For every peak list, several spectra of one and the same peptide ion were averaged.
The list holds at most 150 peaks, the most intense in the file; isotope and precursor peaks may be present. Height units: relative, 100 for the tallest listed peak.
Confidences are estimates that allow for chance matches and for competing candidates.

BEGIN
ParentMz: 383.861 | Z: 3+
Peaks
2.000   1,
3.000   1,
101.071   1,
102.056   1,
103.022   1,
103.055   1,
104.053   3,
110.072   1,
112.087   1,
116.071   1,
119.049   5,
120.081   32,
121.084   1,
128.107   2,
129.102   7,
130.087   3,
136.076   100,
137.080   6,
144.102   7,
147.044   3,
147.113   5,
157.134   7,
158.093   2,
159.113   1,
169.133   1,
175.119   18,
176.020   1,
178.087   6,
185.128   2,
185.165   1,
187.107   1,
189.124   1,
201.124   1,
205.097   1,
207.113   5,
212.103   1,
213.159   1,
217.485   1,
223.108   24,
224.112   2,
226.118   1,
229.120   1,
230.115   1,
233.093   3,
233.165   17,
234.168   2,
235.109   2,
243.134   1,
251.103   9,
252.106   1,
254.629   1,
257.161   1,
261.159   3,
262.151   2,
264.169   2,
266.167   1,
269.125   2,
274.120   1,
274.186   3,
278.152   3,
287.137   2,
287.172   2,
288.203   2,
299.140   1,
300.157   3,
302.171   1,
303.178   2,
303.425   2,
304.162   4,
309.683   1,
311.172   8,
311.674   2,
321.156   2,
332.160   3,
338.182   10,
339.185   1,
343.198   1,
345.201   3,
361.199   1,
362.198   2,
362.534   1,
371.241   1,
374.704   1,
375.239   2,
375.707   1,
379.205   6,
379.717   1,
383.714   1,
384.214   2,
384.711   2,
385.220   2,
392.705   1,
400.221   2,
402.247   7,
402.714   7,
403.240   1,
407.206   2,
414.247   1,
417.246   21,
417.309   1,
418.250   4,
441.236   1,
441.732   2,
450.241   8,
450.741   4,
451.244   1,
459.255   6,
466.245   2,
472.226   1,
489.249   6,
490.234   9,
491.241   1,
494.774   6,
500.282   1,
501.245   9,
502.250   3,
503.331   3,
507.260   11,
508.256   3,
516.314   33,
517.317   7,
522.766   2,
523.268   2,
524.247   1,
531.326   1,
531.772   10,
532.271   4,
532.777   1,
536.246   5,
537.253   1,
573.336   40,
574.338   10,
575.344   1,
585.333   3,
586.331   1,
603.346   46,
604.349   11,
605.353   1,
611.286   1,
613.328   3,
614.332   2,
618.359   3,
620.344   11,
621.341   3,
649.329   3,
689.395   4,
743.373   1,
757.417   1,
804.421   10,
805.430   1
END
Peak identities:
* 175.12 = y1 +R
* 338.18 = y2 +Y
* 501.25 = y3 +Y
* 743.37 = y5 +EL
* 450.24 = y6++ +R
* 531.77 = y7++ +Y
* 251.10 = b2 +SY
* 407.21 = b3 +R
* 536.25 = b4 +E
* 649.33 = b5 +L
* 158.09 = y1-NH3
* 321.16 = y2-NH3
* 441.24 = y6-H2O++
* 441.73 = y6-NH3++
* 522.77 = y7-H2O++
* 233.09 = b2-H2O
* 223.11 = a2
* 379.21 = a3
* 508.26 = a4
* 621.34 = a5
* 102.06 = immonium E
* 112.09 = immonium R-NH3
* 136.08 = immonium Y
* 137.08 = immonium Y iso1
* 224.11 = a2 iso1
* 252.11 = b2 iso1
* 339.19 = y2 iso1
* 450.74 = y6++ iso1
* 451.24 = y6++ iso2
* 502.25 = y3 iso1
* 523.27 = y7-H2O++ iso1
* 532.27 = y7++ iso1
* 532.78 = y7++ iso2
* 537.25 = b4 iso1
First choice: SYRELYYR (confidence 0.99)
Mods: none
Chemical formula: C53H76N14O15
Organism: Escherichia coli
Stretches of unproven order: none

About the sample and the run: In terms of species, the sample is from Escherichia coli. MS/MS fragmentation: HCD.